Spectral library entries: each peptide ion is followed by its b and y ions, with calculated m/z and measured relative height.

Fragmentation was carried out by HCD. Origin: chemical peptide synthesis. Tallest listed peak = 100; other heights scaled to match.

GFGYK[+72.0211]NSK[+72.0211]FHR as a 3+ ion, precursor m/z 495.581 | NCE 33
(156.5926, 2) = y2++
(175.1190, 44) = y1
(205.0972, 26) = b2
(230.1268, 2) = y3++
(262.1186, 8) = b3
(312.1779, 34) = y2
(330.1848, 3) = y4++
(373.7008, 6) = y5++
(413.6901, 1) = b7++
(430.7223, 9) = y6++
(459.2463, 50) = y3
(530.7803, 49) = y7++
(612.3120, 9) = y8++
(640.8228, 47) = y9++
(659.3624, 24) = y4
(746.3944, 49) = y5
(826.3730, 4) = b7
(860.4373, 100) = y6
(1060.5535, 37) = y7

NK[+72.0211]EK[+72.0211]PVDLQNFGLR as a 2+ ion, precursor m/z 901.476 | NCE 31
(175.1190, 8) = y1
(288.2030, 4) = y2
(315.1663, 67) = b2
(345.2245, 9) = y3
(444.2089, 46) = b3
(492.2929, 3) = y4
(531.2905, 2) = y9++
(579.8170, 2) = y10++
(606.3358, 13) = y5
(644.3250, 10) = b4
(679.8750, 3) = y11++
(729.3672, 1) = b11++
(734.3944, 5) = y6
(814.4199, 1) = b13++
(840.4462, 1) = b6
(844.4543, 2) = y13++
(847.4785, 13) = y7
(962.5054, 12) = y8
(1061.5739, 4) = y9
(1068.5571, 1) = b8
(1158.6266, 100) = y10
(1310.6587, 1) = b10
(1358.7427, 12) = y11
(1487.7853, 13) = y12

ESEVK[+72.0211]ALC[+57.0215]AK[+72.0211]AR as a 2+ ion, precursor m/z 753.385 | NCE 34
(175.1190, 69) = y1
(217.0819, 32) = b2
(246.1561, 41) = y2
(346.1245, 100) = b3
(445.1929, 13) = b4
(446.2722, 44) = y3
(517.3093, 71) = y4

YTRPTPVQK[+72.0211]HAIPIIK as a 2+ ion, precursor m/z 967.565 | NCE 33
(147.1128, 10) = y1
(260.1969, 39) = y2
(373.2809, 5) = y3
(421.2194, 12) = b3
(470.3337, 100) = y4
(472.2534, 6) = b8++
(572.3115, 17) = b9++
(583.4178, 4) = y5
(619.3198, 7) = b5
(640.8409, 49) = b10++
(654.4549, 4) = y6
(676.3595, 80) = b11++
(732.9016, 46) = b12++
(781.4279, 6) = b13++
(791.5138, 2) = y7
(815.4410, 6) = b7
(837.9699, 6) = b14++
(894.5120, 3) = b15++
(943.4996, 16) = b8
(1143.6157, 28) = b9
(1280.6746, 6) = b10
(1315.8097, 1) = y11
(1351.7117, 17) = b11
(1464.7958, 39) = b12
(1513.9100, 3) = y13

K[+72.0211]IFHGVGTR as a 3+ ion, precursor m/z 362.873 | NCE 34
(175.1190, 34) = y1
(276.1666, 2) = y2
(299.6710, 9) = b4++
(313.6721, 62) = y6++
(314.2074, 8) = b2
(333.1881, 29) = y3
(387.2063, 8) = y7++
(432.2565, 15) = y4
(461.2758, 5) = b3
(489.2780, 100) = y5
(626.3369, 22) = y6
(773.4053, 5) = y7

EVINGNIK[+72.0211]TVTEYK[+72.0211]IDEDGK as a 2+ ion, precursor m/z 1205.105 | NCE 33
(229.1183, 63) = b2
(563.2308, 100) = y5
(676.3148, 60) = y6
(876.4309, 46) = y7
(1039.4943, 56) = y8
(1269.5845, 55) = y10
(1469.7006, 74) = y12
(1669.8167, 38) = y13

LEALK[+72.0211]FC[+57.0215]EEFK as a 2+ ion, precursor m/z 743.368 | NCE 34
(147.1128, 22) = y1
(243.1339, 100) = b2
(294.1812, 23) = y2
(314.1711, 64) = b3
(314.1892, 2) = b5++
(423.2238, 9) = y3
(427.2551, 4) = b4
(552.2664, 18) = y4
(627.3712, 2) = b5

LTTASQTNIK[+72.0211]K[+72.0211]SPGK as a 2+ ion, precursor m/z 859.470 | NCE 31
(147.1128, 54) = y1
(204.1343, 31) = y2
(215.1390, 23) = b2
(301.1870, 100) = y3
(316.1867, 13) = b3
(388.2191, 90) = y4
(474.2558, 20) = b5
(588.3351, 39) = y5
(786.4174, 7) = b14++
(788.4512, 73) = y6
(1015.5782, 18) = y8
(1116.6259, 31) = y9
(1244.6844, 11) = y10
(1331.7166, 64) = y11
(1402.7537, 29) = y12
(1503.8013, 6) = y13

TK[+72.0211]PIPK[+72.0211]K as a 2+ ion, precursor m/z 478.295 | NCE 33
(147.1128, 6) = y1
(302.1711, 14) = b2
(327.7129, 2) = y5++
(347.2289, 6) = y2
(399.2238, 1) = b3
(427.7709, 2) = y6++
(444.2816, 100) = y3
(512.3079, 1) = b4
(557.3657, 4) = y4
(654.4185, 27) = y5
(809.4767, 1) = b6
(854.5346, 1) = y6

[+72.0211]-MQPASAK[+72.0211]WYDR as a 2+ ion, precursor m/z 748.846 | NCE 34
(175.1190, 22) = y1
(204.0689, 16) = b1
(290.1459, 5) = y2
(332.1275, 15) = b2
(429.1802, 3) = b3
(453.2092, 9) = y3
(583.2855, 13) = y9++
(639.2885, 17) = y4
(839.4046, 13) = y5
(910.4418, 16) = y6
(997.4738, 34) = y7
(1068.5109, 20) = y8
(1165.5636, 100) = y9
(1293.6222, 1) = y10

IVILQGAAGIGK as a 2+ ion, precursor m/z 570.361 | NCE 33
(147.1128, 8) = y1
(204.1343, 17) = y2
(213.1598, 100) = b2
(317.2183, 6) = y3
(326.2438, 32) = b3
(351.2007, 3) = y8++
(374.2398, 20) = y4
(445.2769, 16) = y5
(516.3140, 6) = y6
(573.3355, 54) = y7
(701.3940, 31) = y8
(814.4781, 53) = y9
(927.5622, 55) = y10
(1026.6306, 6) = y11

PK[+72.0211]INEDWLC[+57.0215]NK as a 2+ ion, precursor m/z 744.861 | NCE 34
(147.1128, 88) = y1
(261.1557, 30) = y2
(298.1761, 100) = b2
(411.2602, 25) = b3
(654.3457, 13) = b5
(769.3727, 23) = b6
(955.4520, 23) = b7

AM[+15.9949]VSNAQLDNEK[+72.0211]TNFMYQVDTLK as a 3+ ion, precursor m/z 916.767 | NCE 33
(147.1128, 59) = y1
(219.0798, 98) = b2
(260.1969, 20) = y2
(318.1482, 43) = b3
(361.2445, 29) = y3
(405.1802, 15) = b4
(476.2715, 56) = y4
(519.2231, 11) = b5
(575.3399, 51) = y5
(590.2603, 41) = b6
(703.3985, 49) = y6
(718.3188, 22) = b7
(831.4029, 14) = b8
(866.4618, 100) = y7
(876.3989, 6) = b15++
(946.4299, 14) = b9
(997.5023, 90) = y8
(1060.4728, 8) = b10
(1144.5707, 48) = y9
(1189.5154, 23) = b11
(1258.6136, 66) = y10
(1359.6613, 63) = y11
(1559.7775, 10) = y12
(1604.7220, 5) = b14

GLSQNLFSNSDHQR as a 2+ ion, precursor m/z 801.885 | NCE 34
(171.1128, 4) = b2
(175.1190, 65) = y1
(258.1448, 5) = b3
(303.1775, 17) = y2
(642.2954, 9) = y5
(756.3383, 8) = y6
(847.4308, 48) = b8
(961.4738, 100) = b9